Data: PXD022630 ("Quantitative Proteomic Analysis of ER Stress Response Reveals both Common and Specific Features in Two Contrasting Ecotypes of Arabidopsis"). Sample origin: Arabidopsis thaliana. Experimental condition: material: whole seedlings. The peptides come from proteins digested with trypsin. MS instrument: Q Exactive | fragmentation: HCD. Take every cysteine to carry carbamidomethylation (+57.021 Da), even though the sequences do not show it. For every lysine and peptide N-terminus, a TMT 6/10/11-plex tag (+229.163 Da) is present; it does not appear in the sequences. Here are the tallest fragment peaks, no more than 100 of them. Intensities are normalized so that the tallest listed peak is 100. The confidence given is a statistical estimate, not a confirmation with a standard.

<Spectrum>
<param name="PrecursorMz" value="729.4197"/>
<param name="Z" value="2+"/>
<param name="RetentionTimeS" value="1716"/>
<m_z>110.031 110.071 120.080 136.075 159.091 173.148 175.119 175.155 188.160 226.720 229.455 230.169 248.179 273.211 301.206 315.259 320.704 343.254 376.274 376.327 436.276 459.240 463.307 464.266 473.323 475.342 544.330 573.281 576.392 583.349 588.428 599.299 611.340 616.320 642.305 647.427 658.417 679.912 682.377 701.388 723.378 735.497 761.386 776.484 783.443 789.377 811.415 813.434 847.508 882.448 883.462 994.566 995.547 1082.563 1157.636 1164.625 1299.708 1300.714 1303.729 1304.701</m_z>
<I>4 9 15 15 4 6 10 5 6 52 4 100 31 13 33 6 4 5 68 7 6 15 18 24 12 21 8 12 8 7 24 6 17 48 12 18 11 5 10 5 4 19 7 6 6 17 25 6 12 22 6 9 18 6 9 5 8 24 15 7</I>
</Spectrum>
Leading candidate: AYFAEAISK - confident, 99%
Modified residues: only the fixed ones
Elemental formula: C63[13C]8H110N12[15N]2O18
Theoretical neutral mass: 1456.8332 Da
Matched intensity: 51%
Bonds covered: 8 of 8
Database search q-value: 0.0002
Observed mass: 1456.825 Da
Identified fragments: 120.080 immonium F; 136.075 immonium Y; 230.169 intact tag; 273.211 a1; 301.206 b1; 376.274 y1; 436.276 a2; 463.307 y2; 464.266 b2; 576.392 y3; 583.349 a3; 611.340 b3; 647.427 y4; 682.377 b4; 776.484 y5; 811.415 b5; 847.508 y6; 882.448 b6; 883.462 b6 M+1; 994.566 y7; 995.547 b7; 1082.563 b8; 1157.636 y8